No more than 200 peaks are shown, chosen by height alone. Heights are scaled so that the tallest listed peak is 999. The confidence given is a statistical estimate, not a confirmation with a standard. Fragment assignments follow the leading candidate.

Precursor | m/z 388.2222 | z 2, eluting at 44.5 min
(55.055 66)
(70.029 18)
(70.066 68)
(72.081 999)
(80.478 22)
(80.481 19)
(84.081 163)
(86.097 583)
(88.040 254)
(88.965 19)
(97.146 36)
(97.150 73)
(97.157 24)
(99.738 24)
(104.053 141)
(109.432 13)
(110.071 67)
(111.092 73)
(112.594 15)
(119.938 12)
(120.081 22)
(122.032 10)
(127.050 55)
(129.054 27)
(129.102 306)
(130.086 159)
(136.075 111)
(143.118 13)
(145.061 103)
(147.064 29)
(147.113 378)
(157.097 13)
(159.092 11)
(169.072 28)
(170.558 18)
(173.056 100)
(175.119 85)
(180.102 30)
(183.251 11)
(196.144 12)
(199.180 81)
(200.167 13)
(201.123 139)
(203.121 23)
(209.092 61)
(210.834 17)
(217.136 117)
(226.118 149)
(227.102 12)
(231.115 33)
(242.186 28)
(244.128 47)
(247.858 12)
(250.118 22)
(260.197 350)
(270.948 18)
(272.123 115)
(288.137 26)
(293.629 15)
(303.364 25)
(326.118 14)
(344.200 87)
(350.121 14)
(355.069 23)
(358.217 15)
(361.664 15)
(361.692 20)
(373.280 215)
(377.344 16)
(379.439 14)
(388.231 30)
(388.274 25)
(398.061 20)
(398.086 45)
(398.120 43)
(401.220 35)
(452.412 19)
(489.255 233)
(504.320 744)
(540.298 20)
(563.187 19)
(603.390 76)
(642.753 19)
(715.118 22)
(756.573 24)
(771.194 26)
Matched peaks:
| m/z | ion |
|---|---|
| 72.081 | imm V |
| 504.320 | y4+ |
| 86.097 | imm L/I |
| 147.113 | y1+ |
| 260.197 | y2+ |
| 129.102 | y1-H2O+ |
| 88.040 | a1+ |
| 373.280 | y3+ |
| 84.081 | imm K-NH3 |
| 130.086 | y1-NH3+ |
| 104.053 | imm M |
| 272.123 | b3+ |
| 145.061 | a2+ |
| 173.056 | b2+ |
| 344.200 | int(VML) |
| 603.390 | y5+ |
| 244.128 | a3+ |
| 401.220 | int(GVML) |
| 231.115 | int(VM) |
| 242.186 | y2-H2O+ |
| 288.137 | int(GVM) |
| 203.121 | int(VM-CO) |
| 358.217 | int(MLI) |
| 157.097 | int(GV) |
Interpretation: DGVMLIK 99%
Modified residues: none | Chemical formula: C34H62N8O10S | Monoisotopic mass: 774.4310 Da | Mass error: -1.4 ppm | Matched intensity: 68% | Backbone bonds with an ion: 5 of 6 | Species: Schistosoma mansoni | Neutral mass: 774.430 Da | Residues the ladder does not order: D1-G2

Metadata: Sample: Schistosoma mansoni. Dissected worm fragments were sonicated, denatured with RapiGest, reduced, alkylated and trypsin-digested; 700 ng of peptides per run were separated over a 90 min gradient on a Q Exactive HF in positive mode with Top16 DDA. Recorded for this sample: material: esophageal fragment of adult worm; time: adult, 45 days after mouse infection. The sample was digested using trypsin. Spectrometer: Q Exactive HF.